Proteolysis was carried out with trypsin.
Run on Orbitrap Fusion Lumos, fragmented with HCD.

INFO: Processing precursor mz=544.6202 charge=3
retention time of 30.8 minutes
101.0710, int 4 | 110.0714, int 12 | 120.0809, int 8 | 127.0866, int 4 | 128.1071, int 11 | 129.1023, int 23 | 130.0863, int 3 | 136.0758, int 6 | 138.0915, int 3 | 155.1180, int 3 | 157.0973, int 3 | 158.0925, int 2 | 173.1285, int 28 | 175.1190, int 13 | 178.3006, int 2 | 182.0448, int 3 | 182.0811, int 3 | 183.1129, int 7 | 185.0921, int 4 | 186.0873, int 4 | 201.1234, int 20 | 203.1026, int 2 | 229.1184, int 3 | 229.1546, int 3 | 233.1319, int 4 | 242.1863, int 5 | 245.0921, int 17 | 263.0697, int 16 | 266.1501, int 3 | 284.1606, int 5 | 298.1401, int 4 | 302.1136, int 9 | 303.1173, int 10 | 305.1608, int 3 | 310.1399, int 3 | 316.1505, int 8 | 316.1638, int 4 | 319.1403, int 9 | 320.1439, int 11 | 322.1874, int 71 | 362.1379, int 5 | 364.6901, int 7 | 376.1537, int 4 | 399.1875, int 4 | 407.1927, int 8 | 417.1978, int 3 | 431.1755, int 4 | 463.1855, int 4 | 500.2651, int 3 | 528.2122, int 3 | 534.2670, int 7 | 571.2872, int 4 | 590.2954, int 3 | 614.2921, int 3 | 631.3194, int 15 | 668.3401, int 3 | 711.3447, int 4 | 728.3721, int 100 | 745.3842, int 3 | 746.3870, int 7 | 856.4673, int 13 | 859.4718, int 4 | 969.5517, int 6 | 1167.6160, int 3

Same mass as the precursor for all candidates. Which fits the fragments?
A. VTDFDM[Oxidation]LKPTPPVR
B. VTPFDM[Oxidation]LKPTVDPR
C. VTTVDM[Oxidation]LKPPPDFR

C: VTTVDM[Oxidation]LKPPPDFR.

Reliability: 0.98
Identified fragments: 120.0809: imm(F), 158.0925: y1-17, 173.1285: a2, 175.1190: y1, 183.1129: b2-18, 185.0921: internal TT-18, 201.1234: b2, 203.1026: internal TT, 242.1863: internal LK, 263.0697: internal DM[Oxidation], 284.1606: b3-18, 298.1401: internal TVD-18, 305.1608: y2-17, 310.1399: internal PPD, 316.1505: internal TVD, 316.1638: y5(2+), 322.1874: y2, 362.1379: internal VDM[Oxidation], 364.6901: y6(2+), 376.1537: internal DM[Oxidation]L, 407.1927: internal PPPD, 417.1978: internal TTVD, 463.1855: internal TVDM[Oxidation], 534.2670: y4, 614.2921: y5-17, 631.3194: y5, 711.3447: y6-17, 728.3721: y6, 856.4673: y7, 969.5517: y8, 1167.6160: y10-64